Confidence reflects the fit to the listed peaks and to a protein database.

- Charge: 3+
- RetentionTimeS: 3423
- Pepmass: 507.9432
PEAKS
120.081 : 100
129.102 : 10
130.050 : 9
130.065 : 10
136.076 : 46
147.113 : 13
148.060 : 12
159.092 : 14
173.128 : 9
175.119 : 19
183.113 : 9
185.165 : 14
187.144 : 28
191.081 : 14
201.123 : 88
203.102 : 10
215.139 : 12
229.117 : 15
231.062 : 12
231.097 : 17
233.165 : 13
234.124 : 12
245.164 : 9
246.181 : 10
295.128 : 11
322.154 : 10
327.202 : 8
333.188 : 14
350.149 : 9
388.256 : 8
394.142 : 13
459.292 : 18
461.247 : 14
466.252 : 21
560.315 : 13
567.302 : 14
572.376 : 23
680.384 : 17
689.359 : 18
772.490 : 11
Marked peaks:
147.113: y(1)
246.181: y(2)
388.256: y(4)
459.292: y(5)
572.376: y(6)
772.490: y(8)
229.117: b(2)
129.102: y(1)-H2O
201.123: a(2)
327.202: int. LAAA
136.076: Imm-Y
Candidates:
  DITEYQSILAAAVK (99%)
PTMs: none | Error: -0.6 ppm | Matched intensity: 34% | From protein: Glutathione S-transferase kappa 1 (Gstk1, Q9DCM2) | Location: 131-144 | Organism: Mus musculus | Neutral mass: 1520.808 Da | Termini: one end was not made by the enzyme | Stretches of unproven order: D1-I2, T3-Q6, S7-I8

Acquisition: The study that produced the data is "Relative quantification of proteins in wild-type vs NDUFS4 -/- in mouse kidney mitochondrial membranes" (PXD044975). Sample species: Mus musculus. Conditions of this sample: material: kidney mitochondrial membranes; genotype: wild type; health: healthy; time: age 4-5 weeks. The protease used was trypsin. Note that the data were acquired on Q Exactive HF with HCD fragmentation.